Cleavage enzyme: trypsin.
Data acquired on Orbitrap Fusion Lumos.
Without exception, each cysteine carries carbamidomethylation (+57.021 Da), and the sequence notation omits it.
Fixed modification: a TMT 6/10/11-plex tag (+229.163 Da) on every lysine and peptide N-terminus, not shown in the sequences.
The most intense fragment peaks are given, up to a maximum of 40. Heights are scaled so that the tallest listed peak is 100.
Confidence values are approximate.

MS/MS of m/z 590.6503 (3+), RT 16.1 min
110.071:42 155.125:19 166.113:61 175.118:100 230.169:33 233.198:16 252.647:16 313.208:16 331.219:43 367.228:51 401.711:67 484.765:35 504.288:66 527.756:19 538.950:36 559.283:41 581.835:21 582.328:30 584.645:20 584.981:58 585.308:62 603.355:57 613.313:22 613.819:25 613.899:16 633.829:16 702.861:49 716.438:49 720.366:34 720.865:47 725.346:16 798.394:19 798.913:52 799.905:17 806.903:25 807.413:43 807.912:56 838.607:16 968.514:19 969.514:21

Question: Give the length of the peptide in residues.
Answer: It has 12 residues.

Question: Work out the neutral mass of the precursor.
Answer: 1768.929 Da, found by subtracting 1.00728 from the m/z and multiplying the difference by 3.

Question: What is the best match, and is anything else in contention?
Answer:
1. HHVLHDQEVDRR	99%

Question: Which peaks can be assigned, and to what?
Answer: 175.118 = y1 | 401.711 = y6^2 | 504.288 = b2 | 166.113 = y2^2 | 603.355 = b3 | 367.228 = b1 | 716.438 = b4 | 720.865 = b10^2 13C | 331.219 = y2 | 110.071 = H immonium | 484.765 = b6^2 | 720.366 = b10^2 | 230.169 = tag ion | 613.819 = b8^2 13C | 613.313 = b8^2 | 584.645 = prec-18^3 | 527.756 = y8^2 | 633.829 = y10^2 | 313.208 = y2-18 | 252.647 = b2^2

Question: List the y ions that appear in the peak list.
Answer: y1, y2, y6, y8 and y10.

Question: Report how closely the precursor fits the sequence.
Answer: m/z calculated: 590.6501. Resulting error: +0.4 ppm.

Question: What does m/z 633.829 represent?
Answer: At m/z 633.829: y10^2, corresponding to the last 10 residues (VLHDQEVDRR), charge 2+.